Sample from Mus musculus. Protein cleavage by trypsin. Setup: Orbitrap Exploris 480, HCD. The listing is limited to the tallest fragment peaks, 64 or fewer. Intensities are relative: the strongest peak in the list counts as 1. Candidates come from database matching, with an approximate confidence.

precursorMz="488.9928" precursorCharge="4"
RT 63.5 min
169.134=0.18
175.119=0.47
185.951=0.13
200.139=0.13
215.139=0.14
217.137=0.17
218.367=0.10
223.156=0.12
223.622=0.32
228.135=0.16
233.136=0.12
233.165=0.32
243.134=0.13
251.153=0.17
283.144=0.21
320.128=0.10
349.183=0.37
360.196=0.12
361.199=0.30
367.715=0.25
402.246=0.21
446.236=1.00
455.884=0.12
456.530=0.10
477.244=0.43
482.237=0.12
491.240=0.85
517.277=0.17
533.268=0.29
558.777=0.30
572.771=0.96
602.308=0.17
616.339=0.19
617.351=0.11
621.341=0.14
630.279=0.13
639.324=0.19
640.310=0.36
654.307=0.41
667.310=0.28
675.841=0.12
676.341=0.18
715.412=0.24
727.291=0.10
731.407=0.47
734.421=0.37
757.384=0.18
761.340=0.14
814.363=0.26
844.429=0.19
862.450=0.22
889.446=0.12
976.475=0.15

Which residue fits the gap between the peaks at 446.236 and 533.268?
The difference is 87.032, which corresponds to serine (S), residue mass 87.032.

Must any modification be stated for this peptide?
None.

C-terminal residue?
The residue is arginine (R).

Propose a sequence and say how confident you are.
IRLGDSDSHYYISPSSR 0.99

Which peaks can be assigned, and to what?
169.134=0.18 unknown
175.119=0.47 y1
185.951=0.13 unknown
200.139=0.13 unknown
215.139=0.14 unknown
217.137=0.17 unknown
218.367=0.10 unknown
223.156=0.12 unknown
223.622=0.32 y4++
228.135=0.16 unknown
233.136=0.12 unknown
233.165=0.32 unknown
243.134=0.13 unknown
251.153=0.17 unknown
283.144=0.21 unknown
320.128=0.10 unknown
349.183=0.37 y3
360.196=0.12 unknown
361.199=0.30 unknown
367.715=0.25 unknown
402.246=0.21 unknown
446.236=1.00 y4
455.884=0.12 unknown
456.530=0.10 unknown
477.244=0.43 unknown
482.237=0.12 b9-H2O++
491.240=0.85 b9++
517.277=0.17 unknown
533.268=0.29 y5
558.777=0.30 unknown
572.771=0.96 b10++
602.308=0.17 unknown
616.339=0.19 unknown
617.351=0.11 unknown
621.341=0.14 unknown
630.279=0.13 unknown
639.324=0.19 unknown
640.310=0.36 unknown
654.307=0.41 b11++
667.310=0.28 unknown
675.841=0.12 unknown
676.341=0.18 unknown
715.412=0.24 unknown
727.291=0.10 unknown
731.407=0.47 unknown
734.421=0.37 unknown
757.384=0.18 b7
761.340=0.14 unknown
814.363=0.26 unknown
844.429=0.19 unknown
862.450=0.22 unknown
889.446=0.12 unknown
976.475=0.15 unknown

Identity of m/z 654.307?
That's b11++ at m/z 654.307, in other words the first 11 residues (IRLGDSDSHYY), charge 2+.